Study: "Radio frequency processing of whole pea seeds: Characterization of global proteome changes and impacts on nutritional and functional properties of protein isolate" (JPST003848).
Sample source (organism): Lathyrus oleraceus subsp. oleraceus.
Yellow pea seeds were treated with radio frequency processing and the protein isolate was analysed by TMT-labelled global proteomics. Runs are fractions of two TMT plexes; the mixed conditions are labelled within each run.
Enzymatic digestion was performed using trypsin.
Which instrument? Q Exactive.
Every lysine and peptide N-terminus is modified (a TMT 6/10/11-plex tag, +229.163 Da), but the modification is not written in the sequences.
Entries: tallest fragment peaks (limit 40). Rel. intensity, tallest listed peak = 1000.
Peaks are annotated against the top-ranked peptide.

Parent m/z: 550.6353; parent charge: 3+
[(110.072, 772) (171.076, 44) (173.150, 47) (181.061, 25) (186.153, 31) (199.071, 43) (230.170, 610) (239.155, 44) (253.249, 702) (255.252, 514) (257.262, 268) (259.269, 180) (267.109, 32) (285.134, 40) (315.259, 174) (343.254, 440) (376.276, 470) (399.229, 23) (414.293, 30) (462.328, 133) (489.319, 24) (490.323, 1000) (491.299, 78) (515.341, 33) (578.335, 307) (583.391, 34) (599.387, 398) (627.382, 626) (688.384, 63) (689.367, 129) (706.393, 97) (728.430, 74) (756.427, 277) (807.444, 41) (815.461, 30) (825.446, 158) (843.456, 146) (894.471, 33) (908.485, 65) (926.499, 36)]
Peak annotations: imm(H) at 110.07; cleaved tag at 230.17; internal HE at 267.11; internal FH at 285.13; a(1) at 315.26; b(1) at 343.25; y(1) at 376.28; a(2) at 462.33; b(2) at 490.32; y(2) at 491.30; y(3) at 578.34; a(3) at 599.39; b(3) at 627.38; y(4)-H2O at 688.38; y(4)-NH3 at 689.37; y(4) at 706.39; a(4) at 728.43; b(4) at 756.43; y(5) at 807.44; a(5) at 815.46; b(5)-H2O at 825.45; b(5) at 843.46; y(6) at 894.47; b(6)-H2O at 926.50
Proposed peptide: IFHESTQSDK
Est. probability: 0.99
Modified residues: only the fixed ones | Theoretical neutral mass: 1648.8826 Da | Precursor error: +0.9 ppm | Explained intensity: 75% | Backbone bonds with an ion: 9 of 9 | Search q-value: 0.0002 | Protein match: formate--tetrahydrofolate ligase (KIW84_066450, A0A9D4WI23) | Residues: 223-232 | Neutral mass: 1648.884 Da | Order not shown by the fragments: none